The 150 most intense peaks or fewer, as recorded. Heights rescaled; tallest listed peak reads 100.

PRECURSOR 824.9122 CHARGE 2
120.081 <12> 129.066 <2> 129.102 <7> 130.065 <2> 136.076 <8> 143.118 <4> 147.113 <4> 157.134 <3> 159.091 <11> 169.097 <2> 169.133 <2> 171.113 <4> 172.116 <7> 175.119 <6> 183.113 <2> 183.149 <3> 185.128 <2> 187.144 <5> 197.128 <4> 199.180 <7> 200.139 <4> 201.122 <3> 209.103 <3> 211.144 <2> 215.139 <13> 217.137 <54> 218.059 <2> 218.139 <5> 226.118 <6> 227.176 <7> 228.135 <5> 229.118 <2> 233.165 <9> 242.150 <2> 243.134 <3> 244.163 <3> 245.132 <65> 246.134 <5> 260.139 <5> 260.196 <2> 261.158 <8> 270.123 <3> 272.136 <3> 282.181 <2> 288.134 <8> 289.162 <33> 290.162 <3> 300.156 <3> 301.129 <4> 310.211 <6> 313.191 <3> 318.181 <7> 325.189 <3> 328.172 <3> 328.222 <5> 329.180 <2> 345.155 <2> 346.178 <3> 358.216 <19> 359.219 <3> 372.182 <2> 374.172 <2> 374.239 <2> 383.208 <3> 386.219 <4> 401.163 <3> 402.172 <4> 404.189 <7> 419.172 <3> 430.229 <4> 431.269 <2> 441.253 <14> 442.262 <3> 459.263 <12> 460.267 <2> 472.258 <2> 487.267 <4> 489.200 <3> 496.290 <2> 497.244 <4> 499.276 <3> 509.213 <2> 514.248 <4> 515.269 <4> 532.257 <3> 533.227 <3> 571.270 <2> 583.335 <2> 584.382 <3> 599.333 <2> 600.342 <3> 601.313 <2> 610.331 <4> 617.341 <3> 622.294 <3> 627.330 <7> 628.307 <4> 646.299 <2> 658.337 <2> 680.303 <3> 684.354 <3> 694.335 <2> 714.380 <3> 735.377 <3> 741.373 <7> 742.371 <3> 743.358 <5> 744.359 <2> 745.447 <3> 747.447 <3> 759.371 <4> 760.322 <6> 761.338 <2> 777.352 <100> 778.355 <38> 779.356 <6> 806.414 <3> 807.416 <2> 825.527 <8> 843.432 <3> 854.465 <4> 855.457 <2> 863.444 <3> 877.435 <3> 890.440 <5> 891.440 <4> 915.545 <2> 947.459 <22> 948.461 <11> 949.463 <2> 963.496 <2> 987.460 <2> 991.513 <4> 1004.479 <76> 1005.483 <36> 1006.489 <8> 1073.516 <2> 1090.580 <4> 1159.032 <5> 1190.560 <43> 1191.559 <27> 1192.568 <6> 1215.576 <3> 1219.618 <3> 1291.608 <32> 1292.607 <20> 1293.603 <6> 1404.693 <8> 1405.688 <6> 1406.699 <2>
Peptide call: MLLTWGGIPFEDNR, high, 99%
Modified residues: none; Theoretical neutral mass: 1647.8079 Da; Mass error: +1.2 ppm; Backbone bonds with an ion: 12 of 13; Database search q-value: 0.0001; From protein: glutathione transferase (PSYICH_LOCUS2439, A0A9P0CD23); Organism: Psylliodes chrysocephalus; Order taken from the database: M1-L2
Peak assignments:
* 120.08 = immonium F
* 143.12 = int(GI-CO)
* 159.09 = immonium W
* 171.11 = int(GI)
* 175.12 = y1
* 183.15 = int(IP-CO)
* 187.14 = int(LT-CO)
* 197.13 = int(LT-H2O)
* 199.18 = int(LL-CO)
* 211.14 = int(IP)
* 215.14 = int(LT)
* 217.14 = a2
* 218.14 = a2 M+1
* 227.18 = int(LL)
* 228.14 = int(GGI)
* 245.13 = b2
* 246.13 = b2 M+1
* 260.14 = int(TW-CO)
* 270.12 = int(TW-H2O)
* 272.14 = y2-NH3
* 288.13 = int(TW)
* 289.16 = y2
* 290.16 = y2 M+1
* 301.13 = int(WGG)
* 310.21 = int(LLT-H2O)
* 325.19 = int(GGIP)
* 328.22 = int(LLT)
* 345.16 = int(TWG)
* 358.22 = b3
* 359.22 = b3 M+1
* 374.17 = int(PFE)
* 404.19 = y3
* 431.27 = a4
* 441.25 = b4-H2O
* 459.26 = b4
* 460.27 = b4 M+1
* 489.20 = int(PFED)
* 533.23 = y4
* 627.33 = b5-H2O
* 680.30 = y5
* 684.35 = b6-H2O
* 694.34 = y12-NH3++
* 741.37 = b7-H2O
* 742.37 = b7-H2O M+1
* 760.32 = y6-NH3
* 777.35 = y6
* 778.36 = y6 M+1
* 779.36 = y6 M+2
* 854.47 = b8-H2O
* 890.44 = y7
* 891.44 = y7 M+1
* 947.46 = y8
* 948.46 = y8 M+1
* 949.46 = y8 M+2
* 987.46 = y9-NH3
* 1004.48 = y9
* 1005.48 = y9 M+1
* 1006.49 = y9 M+2
* 1190.56 = y10
* 1191.56 = y10 M+1
* 1192.57 = y10 M+2
* 1291.61 = y11
* 1292.61 = y11 M+1
* 1293.60 = y11 M+2
* 1404.69 = y12
* 1405.69 = y12 M+1
* 1406.70 = y12 M+2

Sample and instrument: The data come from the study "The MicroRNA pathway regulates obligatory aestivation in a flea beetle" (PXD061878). Taxonomy: Psylliodes chrysocephalus. Conditions of this sample: material: whole body, adult females (pool of 4). Peptides were produced with trypsin as the protease. Spectra were acquired by HCD fragmentation; the instrument was Q Exactive.